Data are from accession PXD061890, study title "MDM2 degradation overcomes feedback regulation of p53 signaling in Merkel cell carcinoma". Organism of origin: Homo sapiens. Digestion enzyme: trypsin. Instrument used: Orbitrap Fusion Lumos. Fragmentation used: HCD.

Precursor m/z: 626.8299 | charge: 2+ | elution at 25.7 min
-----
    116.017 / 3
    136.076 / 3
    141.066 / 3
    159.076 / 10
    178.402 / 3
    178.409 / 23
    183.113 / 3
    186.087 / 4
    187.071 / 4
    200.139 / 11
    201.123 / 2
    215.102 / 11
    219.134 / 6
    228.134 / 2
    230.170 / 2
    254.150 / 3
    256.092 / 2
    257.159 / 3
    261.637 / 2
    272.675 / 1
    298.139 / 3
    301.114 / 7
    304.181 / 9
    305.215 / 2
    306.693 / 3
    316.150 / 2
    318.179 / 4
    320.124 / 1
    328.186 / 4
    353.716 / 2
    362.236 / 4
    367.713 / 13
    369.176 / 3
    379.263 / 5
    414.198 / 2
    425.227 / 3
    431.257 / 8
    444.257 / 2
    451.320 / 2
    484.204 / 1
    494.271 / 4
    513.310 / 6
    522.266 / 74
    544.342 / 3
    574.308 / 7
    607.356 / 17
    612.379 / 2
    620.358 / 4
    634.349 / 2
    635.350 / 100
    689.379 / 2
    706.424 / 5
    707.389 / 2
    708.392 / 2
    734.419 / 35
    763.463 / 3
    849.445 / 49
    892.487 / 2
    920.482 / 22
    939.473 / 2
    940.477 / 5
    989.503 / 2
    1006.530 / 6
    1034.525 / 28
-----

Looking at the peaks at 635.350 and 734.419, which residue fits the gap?
Gap of 99.069 observed, consistent with residue mass 99.068 for valine (V).

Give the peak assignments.
y2 219.134; b1 362.236; b2 522.266; b3 635.350; b4 734.419; b5 849.445; b6 920.482; b7 1034.525; y2-H2O 201.123; y3-NH3 316.150; a2 494.271; a3 607.356; a4 706.424; a6 892.487; a7 1006.530; int DA-CO 159.076; int AN 186.087; int DA 187.071; int NL-CO 200.139; int VD 215.102; int NL 228.134; int DAN 301.114; int IVD 328.186; int DANL 414.198; whole tag 305.215

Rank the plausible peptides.
(+304.21)-GC(+57.02)IVDANLS [near certain, 99%]

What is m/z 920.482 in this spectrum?
m/z 920.482 = b6; the first 6 residues (GCIVDA), charge 1+.

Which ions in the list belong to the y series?
y2.

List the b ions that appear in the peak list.
b1, b2, b3, b4, b5, b6 and b7.

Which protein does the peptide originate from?
Small ribosomal subunit protein eS6 (RPS6, P62753), residues 99 to 107.